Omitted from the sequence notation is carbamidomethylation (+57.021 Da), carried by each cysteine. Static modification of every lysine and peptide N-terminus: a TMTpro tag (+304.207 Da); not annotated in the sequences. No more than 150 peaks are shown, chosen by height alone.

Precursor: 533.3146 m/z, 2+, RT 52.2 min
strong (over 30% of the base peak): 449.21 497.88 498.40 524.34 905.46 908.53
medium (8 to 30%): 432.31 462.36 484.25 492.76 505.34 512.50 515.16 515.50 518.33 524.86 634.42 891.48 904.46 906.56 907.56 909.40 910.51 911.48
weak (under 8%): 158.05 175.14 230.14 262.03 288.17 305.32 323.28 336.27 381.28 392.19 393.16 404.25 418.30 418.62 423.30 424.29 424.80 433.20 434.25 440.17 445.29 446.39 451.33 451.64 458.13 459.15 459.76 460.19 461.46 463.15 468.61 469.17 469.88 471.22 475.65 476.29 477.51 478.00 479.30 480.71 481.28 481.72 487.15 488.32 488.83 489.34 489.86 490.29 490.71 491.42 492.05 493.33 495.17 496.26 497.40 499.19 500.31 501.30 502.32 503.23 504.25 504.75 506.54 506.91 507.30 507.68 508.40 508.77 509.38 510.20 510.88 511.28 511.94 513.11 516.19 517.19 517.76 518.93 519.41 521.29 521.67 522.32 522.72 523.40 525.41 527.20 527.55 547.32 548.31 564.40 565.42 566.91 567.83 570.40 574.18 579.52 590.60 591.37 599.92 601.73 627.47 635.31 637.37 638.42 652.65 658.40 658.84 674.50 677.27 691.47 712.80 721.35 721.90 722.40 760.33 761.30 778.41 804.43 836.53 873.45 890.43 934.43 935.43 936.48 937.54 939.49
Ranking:
1. SLEGSLR: high, 90%
Precursor mass error: -0.4 ppm
Share of listed intensity explained: 16%
Cleavages seen: 6 of 6
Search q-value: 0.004
Stretches of unproven order: none
Fragment ions: 175.14 is y1; 288.17 is y2; 392.19 is b1; 432.31 is y4; 433.20 is y4 isotope; 505.34 is b2; 524.34 is parent-H2O^2; 634.42 is b3; 635.31 is b3 isotope; 691.47 is b4; 778.41 is b5; 891.48 is b6

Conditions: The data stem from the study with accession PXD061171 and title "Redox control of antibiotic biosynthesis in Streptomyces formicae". The sample comes from Streptomyces formicae. Conditions of this sample: material: whole-cell biomass; medium: SFM agar; time: 5 days growth. The proteins underwent trypsin digestion. Recorded with CID fragmentation (instrument: Orbitrap Eclipse). Fragments were measured at unit resolution, so match them within 0.5 m/z.